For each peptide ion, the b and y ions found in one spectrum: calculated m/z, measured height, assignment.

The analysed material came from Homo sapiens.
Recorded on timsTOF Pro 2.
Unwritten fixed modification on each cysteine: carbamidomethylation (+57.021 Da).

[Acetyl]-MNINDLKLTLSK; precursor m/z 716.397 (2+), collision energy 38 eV
288.101; 100 <b2+>
347.229; 50 <y3+>
401.185; 78 <b3+>
448.277; 52 <y4+>
515.228; 98 <b4+>
561.361; 55 <y5+>
630.255; 50 <b5+>
689.456; 49 <y6+>
743.339; 50 <b6+>
802.540; 81 <y7+>
917.567; 51 <y8+>
984.518; 55 <b8+>
1031.609; 75 <y9+>
1085.566; 42 <b9+>
1144.694; 79 <y10+>
1258.737; 7 <y11+>
1285.682; 45 <b11+>

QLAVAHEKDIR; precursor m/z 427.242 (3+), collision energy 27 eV
288.203; 42 <y2+>
399.217; 71 <y6++>
403.230; 53 <y3+>
434.735; 94 <y7++>
484.270; 90 <y8++>
519.788; 100 <y9++>
531.325; 65 <y4+>
576.330; 68 <y10++>
660.367; 75 <y5+>
797.426; 49 <y6+>
868.464; 65 <y7+>

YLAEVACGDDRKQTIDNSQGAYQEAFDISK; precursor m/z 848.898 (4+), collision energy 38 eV
277.155; 39 <b2+>
462.256; 68 <y4+>
469.235; 48 <y8++>
477.234; 37 <b4+>
550.767; 47 <y9++>
576.303; 47 <b5+>
609.324; 42 <y5+>
614.796; 35 <y11++>
647.340; 28 <b6+>
680.361; 35 <y6+>
807.371; 33 <b7+>
809.404; 100 <y7+>
860.920; 33 <b15++>
937.463; 28 <y8+>
1018.971; 35 <b18++>
1083.000; 58 <b19++>
1100.526; 42 <y9+>
1111.511; 25 <b20++>
1147.029; 62 <b21++>
1171.563; 29 <y10+>
1228.561; 33 <b22++>
1228.584; 52 <y11+>
1292.590; 56 <b23++>
1558.715; 18 <y28++>

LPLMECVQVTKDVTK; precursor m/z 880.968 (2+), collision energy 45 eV
248.160; 100 <y2+>
462.256; 31 <y4+>
584.311; 64 <b5+>
691.398; 73 <y6+>
744.342; 45 <b6+>
790.467; 87 <y7+>
843.410; 45 <b7+>
971.469; 39 <b8+>
1017.594; 38 <y9+>
1177.625; 40 <y10+>
1306.667; 47 <y11+>